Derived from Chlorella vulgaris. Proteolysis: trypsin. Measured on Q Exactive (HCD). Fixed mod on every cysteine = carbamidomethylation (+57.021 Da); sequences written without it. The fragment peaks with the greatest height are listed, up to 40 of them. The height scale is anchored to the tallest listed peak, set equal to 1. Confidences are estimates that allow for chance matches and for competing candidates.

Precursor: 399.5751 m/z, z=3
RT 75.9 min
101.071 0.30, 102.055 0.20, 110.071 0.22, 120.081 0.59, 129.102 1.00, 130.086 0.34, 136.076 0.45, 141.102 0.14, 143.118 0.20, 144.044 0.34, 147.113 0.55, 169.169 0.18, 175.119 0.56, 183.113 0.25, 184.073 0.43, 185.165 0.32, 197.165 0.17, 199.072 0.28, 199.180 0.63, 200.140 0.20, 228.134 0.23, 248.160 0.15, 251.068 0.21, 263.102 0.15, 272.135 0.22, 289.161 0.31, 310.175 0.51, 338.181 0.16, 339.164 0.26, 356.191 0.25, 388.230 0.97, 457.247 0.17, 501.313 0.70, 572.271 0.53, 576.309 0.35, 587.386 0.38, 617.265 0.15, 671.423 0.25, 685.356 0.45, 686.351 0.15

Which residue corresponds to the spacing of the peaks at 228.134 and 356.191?
They sit 128.057 apart, and that matches glutamine (Q) (residue mass 128.059).

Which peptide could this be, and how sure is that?
QVQVAGLLVNR, probability 99%

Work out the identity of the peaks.
a1 101.07; y1 175.12; a2 200.14; b2 228.13; y2-NH3 272.14; y2 289.16; b3-H2O 338.18; b3-NH3 339.16; b3 356.19; y3 388.23; y4 501.31; y6 671.42

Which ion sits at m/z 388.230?
Ion: y3. m/z: 388.230. Corresponds to the last 3 residues (VNR), charge 1+.

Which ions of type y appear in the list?
y1, y2, y3, y4 and y6.

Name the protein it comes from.
Ribulose bisphosphate carboxylase small subunit, chloroplastic (RBCS, A0A9D4YWU3), residues 155 to 165.

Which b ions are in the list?
b2 and b3.